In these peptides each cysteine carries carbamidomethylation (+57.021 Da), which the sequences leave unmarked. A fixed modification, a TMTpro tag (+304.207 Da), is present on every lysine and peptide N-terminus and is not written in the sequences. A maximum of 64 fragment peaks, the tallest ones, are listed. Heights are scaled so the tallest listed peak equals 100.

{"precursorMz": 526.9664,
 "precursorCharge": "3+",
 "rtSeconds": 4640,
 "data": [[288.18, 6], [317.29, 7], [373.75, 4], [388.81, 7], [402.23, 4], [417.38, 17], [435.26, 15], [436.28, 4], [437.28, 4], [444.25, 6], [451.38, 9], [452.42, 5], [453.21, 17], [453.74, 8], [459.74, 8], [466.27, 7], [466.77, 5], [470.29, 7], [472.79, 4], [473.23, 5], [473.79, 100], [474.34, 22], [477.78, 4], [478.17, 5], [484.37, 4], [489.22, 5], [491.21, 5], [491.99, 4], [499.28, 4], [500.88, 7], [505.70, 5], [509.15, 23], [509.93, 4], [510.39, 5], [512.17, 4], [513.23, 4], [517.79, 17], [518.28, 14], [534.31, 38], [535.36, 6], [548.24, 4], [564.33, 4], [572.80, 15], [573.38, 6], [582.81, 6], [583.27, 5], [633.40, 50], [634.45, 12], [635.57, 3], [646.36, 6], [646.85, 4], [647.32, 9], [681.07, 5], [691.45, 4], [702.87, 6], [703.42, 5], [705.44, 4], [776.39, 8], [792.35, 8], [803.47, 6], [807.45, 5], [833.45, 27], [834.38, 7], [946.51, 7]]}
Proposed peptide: AGDVEGIVVM[Oxidation]IR (99%)
Modifications: oxidation on M10
Calculated mass: 1577.8772 Da
Backbone bonds with an ion: 8 of 11
Protein: Alpha/beta hydrolase fold (KY5_7104, A0A291QKM5)
Protein positions: 146-157
Taxon: Streptomyces formicae
Observed mass: 1577.877 Da
Marked peaks: y2 288.18 | y3 435.26 | y4 534.31 | y5 633.40 | y6(2+) 373.75 | y7 803.47 | y7(2+) 402.23 | y8(2+) 466.77 | b3 548.24 | b4 647.32 | b5 776.39 | b6 833.45 | b6(2+) 417.38 | b7 946.51 | b7(2+) 473.79 | b9(2+) 572.80 | b10(2+) 646.36 | y3 iso1 436.28 | y4 iso1 535.36 | y5 iso1 634.45 | b6 iso1 834.38

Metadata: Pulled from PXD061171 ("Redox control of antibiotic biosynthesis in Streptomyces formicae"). Sample species: Streptomyces formicae. The sample: material: whole-cell biomass; medium: SFM agar; time: 5 days growth. The proteins were cleaved with trypsin. The fragmentation method was CID, and the measurements were made on Orbitrap Eclipse. Fragments were measured at unit resolution, so match them within 0.5 m/z.